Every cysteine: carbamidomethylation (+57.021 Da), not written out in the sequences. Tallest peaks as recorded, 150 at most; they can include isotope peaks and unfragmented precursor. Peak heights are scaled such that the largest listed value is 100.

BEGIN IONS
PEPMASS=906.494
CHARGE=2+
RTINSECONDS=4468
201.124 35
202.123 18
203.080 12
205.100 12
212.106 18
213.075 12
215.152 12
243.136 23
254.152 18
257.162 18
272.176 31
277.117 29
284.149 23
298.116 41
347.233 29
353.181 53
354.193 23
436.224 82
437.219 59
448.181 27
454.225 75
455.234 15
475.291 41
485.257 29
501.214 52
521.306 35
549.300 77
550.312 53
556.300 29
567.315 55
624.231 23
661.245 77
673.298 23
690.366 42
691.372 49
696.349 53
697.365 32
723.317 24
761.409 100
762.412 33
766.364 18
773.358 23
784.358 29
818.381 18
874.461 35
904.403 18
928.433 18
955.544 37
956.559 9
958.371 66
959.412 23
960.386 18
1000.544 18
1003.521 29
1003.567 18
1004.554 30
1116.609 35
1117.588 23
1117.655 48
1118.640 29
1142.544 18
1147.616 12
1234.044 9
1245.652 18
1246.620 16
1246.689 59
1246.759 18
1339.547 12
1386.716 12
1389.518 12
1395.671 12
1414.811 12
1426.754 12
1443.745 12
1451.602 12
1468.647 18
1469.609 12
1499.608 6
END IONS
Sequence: [-17.0265]-QLQTLEIELASQQSLK
Assignment confidence: 0.99
Also possible: none in contention
Mods: cyclisation to pyroglutamate on the N-terminus | Elemental formula: C79H134N20O28 | Matched intensity: 35% | Bond coverage: 9 of 15 | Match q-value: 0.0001 | Neutral mass: 1810.973 Da | Residues the ladder does not order: Q1-Q3, E8-L9, S11-Q12, S14-K16
Peak annotations:
mz,ion
347.233,y3
353.181,b3
436.224,b4-H2O
454.225,b4
475.291,y4
485.257,internal LEIE
549.300,b5-H2O
550.312,y10-NH3 2+
567.315,b5
690.366,y6
696.349,b6
761.409,y7
762.412,y7 M+1
1003.521,y9
1116.609,y10
1245.652,y11

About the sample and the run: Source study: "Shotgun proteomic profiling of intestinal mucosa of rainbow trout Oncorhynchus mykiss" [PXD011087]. The sample was taken from Oncorhynchus mykiss. Sample conditions: material: posterior intestinal mucosa; treatment: Yersinia ruckeri biotype 1 (CSF007-82) bath exposure; time: 3 days post exposure; extract: FASP tryptic digest. Peptides were produced with trypsin as the protease. The instrument was TripleTOF 5600.